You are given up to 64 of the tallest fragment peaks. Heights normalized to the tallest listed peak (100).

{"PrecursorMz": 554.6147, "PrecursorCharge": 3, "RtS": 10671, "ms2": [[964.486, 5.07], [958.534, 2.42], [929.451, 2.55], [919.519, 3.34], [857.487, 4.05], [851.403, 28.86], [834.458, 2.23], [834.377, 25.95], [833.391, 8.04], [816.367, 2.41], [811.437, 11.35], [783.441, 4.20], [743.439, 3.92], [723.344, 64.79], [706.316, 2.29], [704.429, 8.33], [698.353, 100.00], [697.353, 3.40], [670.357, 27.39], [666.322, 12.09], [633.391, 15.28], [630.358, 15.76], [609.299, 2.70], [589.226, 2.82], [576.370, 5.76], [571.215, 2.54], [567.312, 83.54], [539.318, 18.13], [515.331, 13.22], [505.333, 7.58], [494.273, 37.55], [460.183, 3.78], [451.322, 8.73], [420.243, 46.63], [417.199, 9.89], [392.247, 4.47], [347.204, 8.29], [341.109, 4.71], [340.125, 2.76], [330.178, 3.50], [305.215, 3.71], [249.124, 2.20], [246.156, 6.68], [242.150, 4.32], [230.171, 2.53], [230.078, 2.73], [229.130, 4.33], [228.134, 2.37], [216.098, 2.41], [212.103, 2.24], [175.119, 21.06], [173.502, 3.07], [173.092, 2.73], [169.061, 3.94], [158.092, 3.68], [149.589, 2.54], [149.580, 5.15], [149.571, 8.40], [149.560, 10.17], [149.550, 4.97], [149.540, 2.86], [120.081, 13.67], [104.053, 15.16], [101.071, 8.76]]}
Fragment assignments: 101.071 [imm. Q]; 104.053 [imm. M]; 120.081 [imm. F]; 158.092 [y1-NH3]; 173.092 [internal TA]; 175.119 [y1]; 229.130 [y2-NH3]; 230.078 [internal GGD]; 242.150 [internal IQ]; 246.156 [y2]; 249.124 [internal FT]; 305.215 [whole tag]; 330.178 [y3-NH3]; 347.204 [y3]; 392.247 [a1]; 417.199 [y8-H2O++]; 420.243 [b1]; 494.273 [y4]; 539.318 [a2]; 567.312 [b2]; 609.299 [y5]; 666.322 [y6]; 670.357 [a3]; 698.353 [b3]; 706.316 [y7-NH3]; 723.344 [y7]; 783.441 [a4]; 811.437 [b4]; 833.391 [y8-H2O]; 834.377 [y8-NH3]; 851.403 [y8]; 964.486 [y9]
Best candidate: [TMTpro]-DFMIQGGDFTAR (99%)
Monoisotopic mass: 1660.8204 Da; Mass error: +1.1 ppm; Explained intensity: 78%; Neutral mass: 1660.822 Da; Stretches of unproven order: none

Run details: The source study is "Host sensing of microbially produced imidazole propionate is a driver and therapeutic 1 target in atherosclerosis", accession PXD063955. The sample originates from Mus musculus. Protease for the digest: trypsin. The instrument in this experiment was Orbitrap Fusion; ions were fragmented by HCD.